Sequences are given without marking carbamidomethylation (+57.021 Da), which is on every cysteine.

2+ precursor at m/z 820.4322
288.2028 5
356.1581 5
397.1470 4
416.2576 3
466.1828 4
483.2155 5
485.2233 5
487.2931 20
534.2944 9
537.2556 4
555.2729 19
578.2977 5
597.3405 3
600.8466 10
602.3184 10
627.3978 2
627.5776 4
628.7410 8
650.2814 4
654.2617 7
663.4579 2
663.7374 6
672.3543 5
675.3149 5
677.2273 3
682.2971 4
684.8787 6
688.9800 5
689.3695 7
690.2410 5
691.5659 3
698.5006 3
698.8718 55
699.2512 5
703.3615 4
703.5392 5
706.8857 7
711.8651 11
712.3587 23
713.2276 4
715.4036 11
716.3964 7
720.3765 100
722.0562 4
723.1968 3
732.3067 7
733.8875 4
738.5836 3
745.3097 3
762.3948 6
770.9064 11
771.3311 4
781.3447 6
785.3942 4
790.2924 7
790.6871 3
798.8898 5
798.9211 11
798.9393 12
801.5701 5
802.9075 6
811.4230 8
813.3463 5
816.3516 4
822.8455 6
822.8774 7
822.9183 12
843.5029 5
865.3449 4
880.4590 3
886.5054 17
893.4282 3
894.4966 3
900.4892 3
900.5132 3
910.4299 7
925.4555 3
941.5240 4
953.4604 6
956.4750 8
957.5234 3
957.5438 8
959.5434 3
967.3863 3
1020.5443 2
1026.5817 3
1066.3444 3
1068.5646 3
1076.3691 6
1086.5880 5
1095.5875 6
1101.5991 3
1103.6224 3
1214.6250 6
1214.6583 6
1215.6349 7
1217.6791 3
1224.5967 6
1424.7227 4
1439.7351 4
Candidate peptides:
1. VTPQEQAK(carb)LDAQLR, probability 0.90
Molecular formula: C69H118N22O24; Theoretical neutral mass: 1638.8689 Da; Mass error: -11.6 ppm; Share of listed intensity explained: 37%; Backbone bonds with an ion: 11 of 13; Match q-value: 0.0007; Order taken from the database: P3-Q4, L13-R14
Assignments:
  288.2028 y2
  416.2576 y3
  483.2155 internal-PQEQ
  487.2931 y4
  534.2944 y9-H2O^2
  537.2556 b5-H2O
  555.2729 b5
  602.3184 y5
  711.8651 y12-NH3^2
  715.4036 y6
  720.3765 y12^2
  762.3948 y13-NH3^2
  770.9064 y13^2
  811.4230 precursor-H2O^2
  886.5054 y7
  925.4555 b8
  957.5438 y8
  1020.5443 b9-H2O
  1068.5646 y9-NH3
  1214.6583 y10
  1224.5967 b11
  1439.7351 y12

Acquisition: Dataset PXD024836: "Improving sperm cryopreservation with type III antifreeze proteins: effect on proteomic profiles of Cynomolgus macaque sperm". Protease used: trypsin. MS used: timsTOF Pro.